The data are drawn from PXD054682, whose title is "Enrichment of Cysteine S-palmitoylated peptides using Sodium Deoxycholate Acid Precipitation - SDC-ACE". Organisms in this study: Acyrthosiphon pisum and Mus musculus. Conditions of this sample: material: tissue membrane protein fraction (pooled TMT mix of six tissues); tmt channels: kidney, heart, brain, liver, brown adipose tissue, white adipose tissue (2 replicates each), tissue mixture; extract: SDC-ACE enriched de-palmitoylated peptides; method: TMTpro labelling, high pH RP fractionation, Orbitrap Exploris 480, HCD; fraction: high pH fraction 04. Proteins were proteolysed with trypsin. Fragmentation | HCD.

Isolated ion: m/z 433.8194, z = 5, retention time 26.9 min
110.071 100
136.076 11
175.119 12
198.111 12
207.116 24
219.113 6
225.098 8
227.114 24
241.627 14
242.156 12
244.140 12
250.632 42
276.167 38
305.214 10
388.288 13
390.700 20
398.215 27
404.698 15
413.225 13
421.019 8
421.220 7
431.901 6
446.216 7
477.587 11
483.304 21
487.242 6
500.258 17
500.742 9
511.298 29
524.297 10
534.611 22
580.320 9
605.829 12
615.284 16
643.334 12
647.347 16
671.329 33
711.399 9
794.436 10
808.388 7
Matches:
1) SRPGLC[Carbamidomethyl]HM[Oxidation]YK[TMTpro]DSHTR	0.99
PTMs: carbamidomethylation on C6, oxidation on M8 and a TMTpro tag on K10 | Elemental formula: C84[13C]7H146N28[15N]2O27S2 | Precursor error: +0.7 ppm | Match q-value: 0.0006 | Species: Mus musculus | Observed mass: 2164.061 Da
Assignments:
imm. H 110.07
imm. Y 136.08
y1 175.12
y3-H2O^2 198.11
y3^2 207.12
internal-SH 225.10
b2-NH3 227.11
y4-H2O^2 241.63
b2 244.14
y4^2 250.63
y2 276.17
whole tag 305.21
b4 398.22
b7^2 404.70
y3 413.23
precursor-CH4SO^5 421.02
precursor-CH4SO^5 M+1 421.22
a5 483.30
y4 500.26
b5 511.30
y6^2 524.30
y7^2 605.83
y5 615.28
a6 643.33
b6 671.33
internal-YK[TMTpro]D 711.40
b7 808.39